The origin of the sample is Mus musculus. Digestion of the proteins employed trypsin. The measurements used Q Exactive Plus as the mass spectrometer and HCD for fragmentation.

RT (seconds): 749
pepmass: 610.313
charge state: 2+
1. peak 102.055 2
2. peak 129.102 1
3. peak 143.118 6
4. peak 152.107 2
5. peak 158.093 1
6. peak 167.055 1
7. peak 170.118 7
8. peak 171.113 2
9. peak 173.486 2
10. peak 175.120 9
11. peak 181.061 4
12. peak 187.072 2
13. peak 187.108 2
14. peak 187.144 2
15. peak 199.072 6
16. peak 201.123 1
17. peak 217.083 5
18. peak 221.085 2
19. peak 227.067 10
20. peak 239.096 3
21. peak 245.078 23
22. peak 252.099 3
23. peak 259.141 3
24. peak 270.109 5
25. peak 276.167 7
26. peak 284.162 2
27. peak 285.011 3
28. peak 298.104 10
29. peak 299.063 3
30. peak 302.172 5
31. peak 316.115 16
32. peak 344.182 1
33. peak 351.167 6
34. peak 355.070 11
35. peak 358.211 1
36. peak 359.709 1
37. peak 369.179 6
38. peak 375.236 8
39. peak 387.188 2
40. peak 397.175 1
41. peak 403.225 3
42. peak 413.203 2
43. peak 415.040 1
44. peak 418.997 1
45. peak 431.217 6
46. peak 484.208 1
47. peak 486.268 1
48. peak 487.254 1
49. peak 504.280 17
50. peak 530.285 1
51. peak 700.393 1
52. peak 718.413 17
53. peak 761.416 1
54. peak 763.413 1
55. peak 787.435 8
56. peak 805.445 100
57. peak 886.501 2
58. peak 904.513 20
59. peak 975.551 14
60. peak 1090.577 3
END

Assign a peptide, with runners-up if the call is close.
EDAVSK(+86.04)EVTR - 90%

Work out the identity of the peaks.
805.445,y6
245.078,b2
904.513,y7
504.280,y4
718.413,y5
316.115,b3
975.551,y8
227.067,b2-H2O
298.104,b3-H2O
175.120,y1
375.236,y3
787.435,y6-H2O
276.167,y2
143.118,int AV-CO
431.217,int SK(+86.04)E
302.172,int SK(+86.04)
217.083,a2
1090.577,y9
259.141,y2-NH3
403.225,y6(2+)
102.055,a1
187.072,int DA
284.162,int SK(+86.04)-H2O
886.501,y7-H2O
187.108,int VS
413.203,int SK(+86.04)E-H2O
171.113,int AV
486.268,y4-H2O
530.285,int VSK(+86.04)E
484.208,b5-H2O
397.175,b4-H2O
201.123,int VT
344.182,int K(+86.04)E
359.709,y5(2+)
158.093,y1-NH3
487.254,y4-NH3
358.211,y3-NH3

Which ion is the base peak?
Assignment for m/z 805.445: y6, i.e. the last 6 residues (SKEVTR), charge 1+.

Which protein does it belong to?
Translocon-associated protein subunit gamma (Ssr3, Q9DCF9), residues 93 to 102.

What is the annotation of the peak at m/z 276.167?
That peak, m/z 276.167, is y2: the last 2 residues (TR), charge 1+.